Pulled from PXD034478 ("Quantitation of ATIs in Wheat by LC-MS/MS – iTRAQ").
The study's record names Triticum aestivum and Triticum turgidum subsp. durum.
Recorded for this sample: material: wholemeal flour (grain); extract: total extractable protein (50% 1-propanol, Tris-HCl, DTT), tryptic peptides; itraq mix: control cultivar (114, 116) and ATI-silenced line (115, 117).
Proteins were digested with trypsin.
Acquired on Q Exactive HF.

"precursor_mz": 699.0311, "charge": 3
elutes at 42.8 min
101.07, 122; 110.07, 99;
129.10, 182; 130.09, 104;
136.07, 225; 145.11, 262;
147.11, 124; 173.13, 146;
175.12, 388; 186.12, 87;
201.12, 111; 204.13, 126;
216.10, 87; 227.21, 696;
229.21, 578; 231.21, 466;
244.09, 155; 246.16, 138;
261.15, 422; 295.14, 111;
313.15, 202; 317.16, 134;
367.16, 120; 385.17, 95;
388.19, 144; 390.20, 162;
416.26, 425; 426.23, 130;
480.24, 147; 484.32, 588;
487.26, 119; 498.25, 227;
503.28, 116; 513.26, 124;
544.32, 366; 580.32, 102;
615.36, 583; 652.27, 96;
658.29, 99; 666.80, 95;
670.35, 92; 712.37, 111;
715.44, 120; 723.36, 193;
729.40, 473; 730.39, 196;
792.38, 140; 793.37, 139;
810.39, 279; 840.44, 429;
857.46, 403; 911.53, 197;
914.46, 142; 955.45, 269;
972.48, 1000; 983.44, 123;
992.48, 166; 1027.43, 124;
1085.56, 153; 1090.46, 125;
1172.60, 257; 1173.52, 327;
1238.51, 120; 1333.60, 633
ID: IGPTEPSQLSIDQNAQGLAR
P(correct): 0.99
Calculated mass: 2094.0705 Da; Bonds covered: 13 of 19; Precursor neutral mass: 2094.071 Da
Interpreted peaks: 972.48 y9; 615.36 y6; 729.40 y7; 416.26 y4; 857.46 y8; 175.12 y1; 544.32 y5; 810.39 b8; 955.45 y9-NH3; 1172.60 y11; 498.25 b5; 313.15 int PSQ; 244.09 int DQ; 1085.56 y10; 480.24 b5-H2O; 173.13 int LS-CO; 914.46 y17++; 793.37 b8-NH3; 246.16 y2; 426.23 int PSQL; 513.26 int PSQLS; 101.07 Q immonium; 295.14 int PSQ-H2O; 201.12 int LS; 712.37 y7-NH3; 385.17 int GPTE; 216.10 int SQ